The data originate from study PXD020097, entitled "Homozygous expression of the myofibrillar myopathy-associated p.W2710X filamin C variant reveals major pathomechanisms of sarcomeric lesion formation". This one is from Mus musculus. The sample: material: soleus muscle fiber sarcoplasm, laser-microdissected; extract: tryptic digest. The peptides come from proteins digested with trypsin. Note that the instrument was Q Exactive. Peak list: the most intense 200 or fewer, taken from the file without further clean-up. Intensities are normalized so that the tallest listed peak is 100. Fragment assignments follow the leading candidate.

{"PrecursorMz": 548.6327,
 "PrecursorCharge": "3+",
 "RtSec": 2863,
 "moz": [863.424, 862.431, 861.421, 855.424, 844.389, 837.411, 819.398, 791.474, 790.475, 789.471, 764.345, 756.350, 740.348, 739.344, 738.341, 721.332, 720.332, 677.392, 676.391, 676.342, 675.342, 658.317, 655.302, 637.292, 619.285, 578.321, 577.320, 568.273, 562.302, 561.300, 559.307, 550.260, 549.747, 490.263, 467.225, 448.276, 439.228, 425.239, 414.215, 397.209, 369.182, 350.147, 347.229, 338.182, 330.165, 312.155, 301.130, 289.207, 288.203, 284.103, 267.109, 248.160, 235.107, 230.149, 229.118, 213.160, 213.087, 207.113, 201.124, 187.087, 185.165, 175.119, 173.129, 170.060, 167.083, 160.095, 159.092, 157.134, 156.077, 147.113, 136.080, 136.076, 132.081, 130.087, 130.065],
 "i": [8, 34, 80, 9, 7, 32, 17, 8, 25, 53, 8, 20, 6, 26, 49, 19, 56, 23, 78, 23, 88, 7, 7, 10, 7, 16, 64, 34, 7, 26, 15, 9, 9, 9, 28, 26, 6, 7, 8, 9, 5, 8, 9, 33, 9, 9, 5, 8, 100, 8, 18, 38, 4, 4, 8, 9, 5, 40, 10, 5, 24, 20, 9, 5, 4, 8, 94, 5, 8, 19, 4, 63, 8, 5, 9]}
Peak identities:
676.39	y6
577.32	y5
789.47	y7
738.34	b7-H2O
248.16	y2
568.27	b5
338.18	b3
837.41	b8-H2O
467.23	b4
739.34	b7-H2O 13C
448.28	y4
790.48	y7 13C
185.17	int VL-CO
677.39	y6 13C
756.35	b7
147.11	y1
267.11	int HE
578.32	y5 13C
559.31	y5-H2O
201.12	b2
637.29	b6-H2O
855.42	b8
213.16	int VL
347.23	y3
173.13	a2
330.17	int VET
550.26	b5-H2O
312.16	int VET-H2O
229.12	int VE
791.47	y7 13C2
655.30	b6
740.35	b7-H2O 13C2
439.23	a4
130.09	y1-NH3
230.15	y2-H2O
Best match: SLHETSTVLVETVTK (99%)
Modifications: none | Theoretical neutral mass: 1642.8778 Da | Precursor error: -0.9 ppm | Share of listed intensity explained: 47% | Backbone bonds with an ion: 13 of 14 | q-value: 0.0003 | Protein's organism: Mus musculus | Neutral mass: 1642.876 Da | Cleavage: one end was not made by the enzyme